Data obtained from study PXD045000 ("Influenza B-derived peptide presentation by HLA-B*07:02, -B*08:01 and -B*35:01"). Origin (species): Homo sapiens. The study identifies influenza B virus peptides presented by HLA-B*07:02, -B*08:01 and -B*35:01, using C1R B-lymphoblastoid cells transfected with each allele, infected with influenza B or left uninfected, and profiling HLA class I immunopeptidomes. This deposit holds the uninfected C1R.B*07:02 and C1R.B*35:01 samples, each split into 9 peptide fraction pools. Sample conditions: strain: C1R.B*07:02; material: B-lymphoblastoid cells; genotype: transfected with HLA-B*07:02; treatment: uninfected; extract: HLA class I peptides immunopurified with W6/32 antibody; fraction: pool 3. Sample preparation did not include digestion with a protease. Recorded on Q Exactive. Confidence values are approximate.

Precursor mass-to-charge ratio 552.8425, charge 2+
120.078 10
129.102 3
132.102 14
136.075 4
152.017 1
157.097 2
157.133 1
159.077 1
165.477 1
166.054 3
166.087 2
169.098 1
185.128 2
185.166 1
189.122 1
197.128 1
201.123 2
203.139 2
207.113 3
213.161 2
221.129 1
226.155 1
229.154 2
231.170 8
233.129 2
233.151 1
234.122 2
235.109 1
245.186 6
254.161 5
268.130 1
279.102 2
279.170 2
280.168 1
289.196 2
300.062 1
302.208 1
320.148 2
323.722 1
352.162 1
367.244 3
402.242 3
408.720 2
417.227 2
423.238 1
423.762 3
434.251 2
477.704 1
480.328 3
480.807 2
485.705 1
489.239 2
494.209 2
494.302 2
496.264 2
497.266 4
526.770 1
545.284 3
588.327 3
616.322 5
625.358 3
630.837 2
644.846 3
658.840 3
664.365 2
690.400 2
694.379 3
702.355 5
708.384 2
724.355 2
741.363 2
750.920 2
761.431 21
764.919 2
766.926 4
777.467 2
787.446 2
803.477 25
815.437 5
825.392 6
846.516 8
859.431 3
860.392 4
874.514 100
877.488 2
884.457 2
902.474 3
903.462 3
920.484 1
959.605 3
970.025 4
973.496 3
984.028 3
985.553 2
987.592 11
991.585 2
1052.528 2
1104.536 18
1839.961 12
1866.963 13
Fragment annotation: y2 +LV 231.170; y3 +A 302.208; y6 +PPE 625.358; y9 +PRI 991.585; b3 +LPR 367.244; b4 +I 480.328; b5^2 +P 289.196; b7 +PE 803.477; b7^2 402.242; b8 +A 874.514; b9 +L 987.592; b9^2 494.302; y2-H2O 213.161; a8 846.516; a9 959.605
Rank 1: LPRIPPEALV
Probability correct: 99%
Mods: none | Matched intensity: 39% | Cleavages seen: 7 of 9 | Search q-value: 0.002 | Taxon: Homo sapiens | Measured neutral mass: 1103.670 Da | Order taken from the database: P2-R3, P6-E7